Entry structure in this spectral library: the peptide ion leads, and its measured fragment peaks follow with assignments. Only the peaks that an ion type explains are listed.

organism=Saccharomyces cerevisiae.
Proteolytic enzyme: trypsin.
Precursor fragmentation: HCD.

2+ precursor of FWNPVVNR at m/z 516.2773
120.08 77 immonium F
158.09 5 y1-NH3
159.09 18 immonium W
175.12 7 y1
292.68 7 y5^2+
306.16 35 a2
334.16 26 b2
388.23 7 y3
410.24 4 internal-NPVV
448.20 5 b3
487.30 7 y4
567.33 6 y5-NH3
584.35 100 y5
681.37 10 y6-NH3
698.40 92 y6
884.48 7 y7
Assignment confidence: confident, 99%

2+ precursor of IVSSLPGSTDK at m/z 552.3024
129.10 11 y1-H2O
130.09 6 y1-NH3
147.11 8 y1
155.08 5 internal-PG
173.13 4 internal-SL-CO
185.17 86 a2
201.12 5 internal-SL
213.16 29 b2
300.19 6 b3
363.19 7 y3
458.19 19 internal-PGSTD
507.25 9 y5
586.29 13 y6-H2O
604.30 100 y6
717.39 8 y7
804.41 8 y8
873.44 7 y9-H2O
891.45 78 y9
990.51 10 y10
Assignment confidence: confident, 99%